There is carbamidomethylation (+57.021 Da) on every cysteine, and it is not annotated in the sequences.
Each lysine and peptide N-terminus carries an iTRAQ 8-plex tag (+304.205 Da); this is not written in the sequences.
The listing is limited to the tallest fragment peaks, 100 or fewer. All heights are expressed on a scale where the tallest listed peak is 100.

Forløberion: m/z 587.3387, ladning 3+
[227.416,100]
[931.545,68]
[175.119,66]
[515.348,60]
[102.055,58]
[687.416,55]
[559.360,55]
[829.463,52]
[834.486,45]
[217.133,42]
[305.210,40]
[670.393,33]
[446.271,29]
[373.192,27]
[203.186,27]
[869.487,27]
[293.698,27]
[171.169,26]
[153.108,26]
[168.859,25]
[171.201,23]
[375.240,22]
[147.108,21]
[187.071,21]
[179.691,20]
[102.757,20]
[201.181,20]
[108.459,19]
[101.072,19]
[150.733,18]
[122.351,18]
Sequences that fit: {"PLAGGEPFQLASLR": "secure"}
Modifications: only the fixed ones | Molecular formula: C73[13C]7H130N21[15N]O22 | Monoisotopic mass: 1758.9935 Da | Error: +0.4 ppm | Share of listed intensity explained: 53%
Annotated peaks:
101.072 → immonium Q
102.055 → immonium E
175.119 → y1+
187.071 → GE internal
375.240 → y3+
446.271 → y4+
515.348 → b2+
559.360 → y5+
670.393 → y6-NH3+
687.416 → y6+
829.463 → b6+
834.486 → y7+
931.545 → y8+

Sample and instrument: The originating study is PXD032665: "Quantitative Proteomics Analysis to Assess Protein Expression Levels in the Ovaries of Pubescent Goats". Sample species: Capra hircus. Conditions of this sample: strain: Anhui white goat; material: ovary; itraq mix: prepubertal and pubertal ovaries. Proteins were subjected to digestion with trypsin. Measured on Q Exactive HF.